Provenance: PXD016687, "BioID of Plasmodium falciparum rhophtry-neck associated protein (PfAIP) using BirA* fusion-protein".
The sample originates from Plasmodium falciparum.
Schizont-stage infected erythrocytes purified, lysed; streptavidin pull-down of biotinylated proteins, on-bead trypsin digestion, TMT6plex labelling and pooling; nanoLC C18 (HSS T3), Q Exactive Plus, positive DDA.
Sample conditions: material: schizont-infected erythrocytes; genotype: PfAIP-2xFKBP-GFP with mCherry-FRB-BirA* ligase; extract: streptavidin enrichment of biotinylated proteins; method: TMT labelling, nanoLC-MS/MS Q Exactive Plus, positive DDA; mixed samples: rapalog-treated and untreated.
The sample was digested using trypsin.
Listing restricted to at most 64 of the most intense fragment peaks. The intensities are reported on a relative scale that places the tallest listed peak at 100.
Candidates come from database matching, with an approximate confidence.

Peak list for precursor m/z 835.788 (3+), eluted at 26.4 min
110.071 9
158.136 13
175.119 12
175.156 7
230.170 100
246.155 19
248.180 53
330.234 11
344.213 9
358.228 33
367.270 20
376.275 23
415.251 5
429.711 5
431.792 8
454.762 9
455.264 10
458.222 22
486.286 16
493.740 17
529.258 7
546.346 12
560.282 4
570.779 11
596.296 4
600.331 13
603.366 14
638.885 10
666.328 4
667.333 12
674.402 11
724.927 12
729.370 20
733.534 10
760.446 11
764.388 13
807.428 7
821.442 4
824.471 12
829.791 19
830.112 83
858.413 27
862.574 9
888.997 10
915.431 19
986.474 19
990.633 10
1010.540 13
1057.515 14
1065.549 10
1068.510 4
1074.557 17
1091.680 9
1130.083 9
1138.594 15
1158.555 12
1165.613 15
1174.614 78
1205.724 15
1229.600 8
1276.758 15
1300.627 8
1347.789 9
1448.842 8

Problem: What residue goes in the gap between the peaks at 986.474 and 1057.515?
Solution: It works out to 71.041, which fits alanine (A) (residue mass 71.037).

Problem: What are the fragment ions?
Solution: 376.275 y1, 733.534 y2, 367.270 y2^2, 862.574 y3, 431.792 y3^2, 990.633 y4, 1091.680 y5, 546.346 y5^2, 1205.724 y6, 603.366 y6^2, 1276.758 y7, 638.885 y7^2, 1347.789 y8, 674.402 y8^2, 1448.842 y9, 724.927 y9^2, 760.446 y10^2, 824.471 y12^2, 888.997 y13^2, 1010.540 y15^2, 1074.557 y16^2, 358.228 b1, 486.286 b2, 600.331 b3, 729.370 b4, 858.413 b5, 915.431 b6, 986.474 b7, 1057.515 b8, 1158.555 b9, 1229.600 b10, 1300.627 b11, 1065.549 b16^2, 330.234 a1, 829.791 prec-H2O^3, 830.112 prec-NH3^3, 230.170 cleaved tag

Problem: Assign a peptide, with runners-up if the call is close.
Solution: (tmt)-QQNEEGAATAANTQEK(tmt)K(tmt) (very strong)

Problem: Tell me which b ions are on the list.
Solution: b1, b2, b3, b4, b5, b6, b7, b8, b9, b10, b11 and b16.

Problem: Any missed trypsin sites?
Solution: Missed sites: 1, after K16.

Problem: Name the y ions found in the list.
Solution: y1, y2, y3, y4, y5, y6, y7, y8, y9, y10, y12, y13, y15 and y16.